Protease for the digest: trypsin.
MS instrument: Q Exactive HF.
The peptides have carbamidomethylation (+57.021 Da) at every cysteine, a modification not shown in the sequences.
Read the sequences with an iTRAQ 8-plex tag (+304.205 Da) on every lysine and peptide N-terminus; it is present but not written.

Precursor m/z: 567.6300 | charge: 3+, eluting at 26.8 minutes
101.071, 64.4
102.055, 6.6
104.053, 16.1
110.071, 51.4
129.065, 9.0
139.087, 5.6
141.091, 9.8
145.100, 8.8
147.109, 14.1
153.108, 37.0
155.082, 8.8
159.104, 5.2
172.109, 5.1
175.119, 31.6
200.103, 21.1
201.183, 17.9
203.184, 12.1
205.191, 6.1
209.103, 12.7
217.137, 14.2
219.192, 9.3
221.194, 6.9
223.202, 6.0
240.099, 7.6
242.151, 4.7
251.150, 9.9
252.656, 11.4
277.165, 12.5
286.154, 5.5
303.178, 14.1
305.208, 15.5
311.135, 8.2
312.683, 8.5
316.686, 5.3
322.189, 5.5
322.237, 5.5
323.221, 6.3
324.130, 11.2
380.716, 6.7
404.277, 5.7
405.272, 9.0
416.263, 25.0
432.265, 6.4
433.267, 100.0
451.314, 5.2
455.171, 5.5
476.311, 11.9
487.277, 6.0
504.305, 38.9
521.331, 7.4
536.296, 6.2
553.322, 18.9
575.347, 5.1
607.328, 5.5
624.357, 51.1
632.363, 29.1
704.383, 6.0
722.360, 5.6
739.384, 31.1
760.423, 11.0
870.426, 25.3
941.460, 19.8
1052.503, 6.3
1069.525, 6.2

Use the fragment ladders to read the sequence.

The precursor is at m/z 567.6300, its charge is 3+, and its neutral mass is 1699.868 Da.

Starting from water plus a proton (19.018), the y series reads from the C-terminus:
y1 175.119: +156.101 = R
y2 303.178: +128.059 = Q
y3 416.263: +113.085 = L/I
y4 553.322: +137.059 = H
y5 624.357: +71.035 = A
y6 739.384: +115.027 = D
y7 870.426: +131.042 = M
y8 941.460: +71.034 = A
y9 1069.525: +128.065 = Q
Remainder from the last y ion to MH+: 631.35 = an unresolved gap

Series: b; read from: N-terminus; start: a proton (1.007):
b1 433.267: +432.260 = Q with the terminal +304.21
b2 504.305: +71.038 = A
b3 632.363: +128.058 = Q
b4 760.423: +128.060 = Q

The spectrum matches QAQQAMDAHLQR, whose calculated mass is 1699.873 Da. The steps do not tell L from I, so the letters chosen there are not shown by the ladders.

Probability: 99%
Fragment annotation: b1 = 433.267, Q immonium = 101.071, H immonium = 110.071, y5 = 624.357, b2 = 504.305, y1 = 175.119, y6 = 739.384, b3 = 632.363, y7 = 870.426, y3 = 416.263, AQ internal = 200.103, y8 = 941.460, y4 = 553.322, M immonium = 104.053, y2 = 303.178, AH internal = 209.103, y4^2+ = 277.165, a2 = 476.311, DAH internal = 324.130, b4 = 760.423, HL internal = 251.150, a1 = 405.272, y5^2+ = 312.683, y9-17 = 1052.503, y4-17 = 536.296, y9 = 1069.525, b2-17 = 487.277, y6-17 = 722.360, y5-17 = 607.328, MDAH internal = 455.171, AHL internal = 322.189, y2-17 = 286.154, AQ-28 internal = 172.109, LQ internal = 242.151